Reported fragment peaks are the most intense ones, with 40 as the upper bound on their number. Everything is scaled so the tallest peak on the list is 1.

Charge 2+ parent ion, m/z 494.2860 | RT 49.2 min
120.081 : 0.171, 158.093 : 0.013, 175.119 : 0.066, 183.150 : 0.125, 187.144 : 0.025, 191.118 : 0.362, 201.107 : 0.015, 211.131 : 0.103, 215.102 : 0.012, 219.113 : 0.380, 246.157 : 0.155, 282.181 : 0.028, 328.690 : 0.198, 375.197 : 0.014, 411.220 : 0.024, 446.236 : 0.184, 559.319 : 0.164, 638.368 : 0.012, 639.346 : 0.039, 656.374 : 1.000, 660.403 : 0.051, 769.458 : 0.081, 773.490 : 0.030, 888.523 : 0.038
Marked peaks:
175.119,y1+ +R
246.157,y2+ +A
375.197,y3+ +E
446.236,y4+ +A
559.319,y5+ +L
656.374,y6+ +P
328.690,y6++
769.458,y7+ +I
219.113,b2+ +AF
158.093,y1-NH3+
638.368,y6-H2O+
639.346,y6-NH3+
191.118,a2+
282.181,int PLA
120.081,immonium F
Sequences that fit:
  AFIPLAEAR (confident, 99%)
Modifications: none
Elemental formula: C46H74N12O12
Monoisotopic mass: 986.5549 Da
Precursor mass error: +2.6 ppm
Cleavages seen: 7 of 8
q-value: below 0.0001
Measured neutral mass: 986.557 Da
Order taken from the database: A1-F2

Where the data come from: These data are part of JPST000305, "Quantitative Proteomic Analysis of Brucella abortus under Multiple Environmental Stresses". Sample organism: Brucella abortus. Sample conditions: strain: 104-M; material: cells. Protease: trypsin. Spectra were acquired on Q Exactive.